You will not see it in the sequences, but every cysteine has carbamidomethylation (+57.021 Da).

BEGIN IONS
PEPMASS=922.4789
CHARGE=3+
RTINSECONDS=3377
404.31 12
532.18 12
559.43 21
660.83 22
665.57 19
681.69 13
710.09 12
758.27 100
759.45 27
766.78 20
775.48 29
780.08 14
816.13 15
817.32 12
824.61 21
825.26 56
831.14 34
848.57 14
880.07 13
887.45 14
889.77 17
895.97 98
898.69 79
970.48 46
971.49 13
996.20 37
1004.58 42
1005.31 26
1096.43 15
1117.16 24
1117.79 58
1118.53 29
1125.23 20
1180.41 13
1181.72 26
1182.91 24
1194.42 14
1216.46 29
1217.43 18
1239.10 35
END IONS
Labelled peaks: 404.31 (y3); 532.18 (y4); 758.27 (y6); 970.48 (y8); 559.43 (y9^2); 1216.46 (y10); 665.57 (y11^2); 1125.23 (y19^2); 1239.10 (y21^2); 1194.42 (b10); 775.48 (b13^2); 825.26 (b14^2); 898.69 (b15^2); 1004.58 (b17^2); 1117.79 (b19^2); 1181.72 (b20^2); 816.13 (b14-H2O^2); 759.45 (y6 iso1); 971.49 (y8 iso1); 1217.43 (y10 iso1)
Sequence: CKIDTHNIIVNQLVFPDPEKPCK, probability 99%
Mods: only the fixed ones; Formula: C122H197N33O36S2; Precursor mass error: +3.9 ppm; Cleavages seen: 10 of 22; Species: Homo sapiens; Residues whose order the peaks leave open: C1-K2, I3-D4, T5-V10, N11-Q12, P16-D17, P18-E19, P21-K23

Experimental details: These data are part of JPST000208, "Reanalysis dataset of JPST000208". The sample was prepared from Homo sapiens. Sample details: material: cultured cells; health: colorectal cancer; mixed cell lines: SW480 (non-metastatic) and SW620 (metastatic). Digestion enzyme: trypsin. The data come from LTQ Orbitrap Velos. Expect fragment mass errors of up to 0.5 m/z.